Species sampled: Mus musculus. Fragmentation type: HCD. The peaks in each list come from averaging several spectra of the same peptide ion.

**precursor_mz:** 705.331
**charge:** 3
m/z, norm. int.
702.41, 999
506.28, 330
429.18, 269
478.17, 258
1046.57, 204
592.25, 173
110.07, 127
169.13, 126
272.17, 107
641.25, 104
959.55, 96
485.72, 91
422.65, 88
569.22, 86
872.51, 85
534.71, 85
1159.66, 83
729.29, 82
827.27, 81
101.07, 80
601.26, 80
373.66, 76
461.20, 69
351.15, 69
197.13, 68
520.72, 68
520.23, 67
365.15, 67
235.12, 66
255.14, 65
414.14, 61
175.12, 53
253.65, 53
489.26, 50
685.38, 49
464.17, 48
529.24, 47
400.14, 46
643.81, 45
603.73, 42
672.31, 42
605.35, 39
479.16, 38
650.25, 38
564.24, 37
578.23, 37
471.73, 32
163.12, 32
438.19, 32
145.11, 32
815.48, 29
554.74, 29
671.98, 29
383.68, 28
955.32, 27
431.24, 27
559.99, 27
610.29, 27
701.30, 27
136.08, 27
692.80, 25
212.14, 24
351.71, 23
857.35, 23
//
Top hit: [iTRAQ4plex]-S[Phospho]C[Carbamidomethyl]SMHQLSSGIPVPHPR
Confidence: 0.55
Other possibilities: [iTRAQ4plex]-SC[Carbamidomethyl]S[Phospho]MHQLSSGIPVPHPR - 0.45
Source protein: Stromal interaction molecule 2 (Stim2, P83093); Residues: 678-694; Taxon: Mus musculus
Assigned peaks (top candidate): Imm-Q (101.07), Imm-H (110.07), cleaved tag (145.11), int. PV-CO (169.13), y1 (175.12), int. PV (197.13), int. PH (235.12), y4^2 (253.65), y2-NH3 (255.14), y2 (272.17), y6^2 (351.71), b5-H3PO4^2 (365.15), b5^2 (414.14), b6-H3PO4^2 (429.18), int. PVPH (431.24), b3-H3PO4 (461.20), b6^2 (478.17), b7-H3PO4^2 (485.72), y4-NH3 (489.26), y4 (506.28), b8-H3PO4^2 (529.24), b7^2 (534.71), b8-H2O^2 (569.22), b8^2 (578.23), b10-H3PO4^2 (601.26), y5 (605.35), b10-H2O^2 (641.25), b10^2 (650.25), y6-NH3 (685.38), y6 (702.41), b5-H3PO4 (729.29), y7 (815.48), b5 (827.27), b6-H3PO4 (857.35), y8 (872.51), b6 (955.32), y9 (959.55), y10 (1046.57), y11 (1159.66)